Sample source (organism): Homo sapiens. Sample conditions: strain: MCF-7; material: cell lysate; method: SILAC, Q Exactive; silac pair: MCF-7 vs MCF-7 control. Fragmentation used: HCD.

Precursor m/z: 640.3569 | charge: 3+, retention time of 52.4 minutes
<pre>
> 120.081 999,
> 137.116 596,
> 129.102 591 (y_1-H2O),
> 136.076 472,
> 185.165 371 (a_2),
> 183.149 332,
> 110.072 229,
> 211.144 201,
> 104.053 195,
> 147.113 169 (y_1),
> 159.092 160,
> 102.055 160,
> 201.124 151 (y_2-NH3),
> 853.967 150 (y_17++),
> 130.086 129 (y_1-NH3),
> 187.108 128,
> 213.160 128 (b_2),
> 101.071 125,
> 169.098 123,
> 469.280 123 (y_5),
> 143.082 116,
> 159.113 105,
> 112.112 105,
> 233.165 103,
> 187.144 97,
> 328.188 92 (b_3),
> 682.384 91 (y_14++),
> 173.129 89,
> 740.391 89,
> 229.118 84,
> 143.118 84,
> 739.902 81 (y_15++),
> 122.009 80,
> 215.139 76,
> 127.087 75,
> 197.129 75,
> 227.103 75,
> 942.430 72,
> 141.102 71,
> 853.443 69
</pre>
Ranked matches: {"LVDLDSLVSRPGPTPPGAK": 0.90}
Modifications: none
Monoisotopic mass: 1918.0524 Da
Backbone bonds with an ion: 6 of 18
Protein's organism: Homo sapiens
Observed mass: 1918.049 Da
Order taken from the database: L1-V2, S6-T14, P15-A18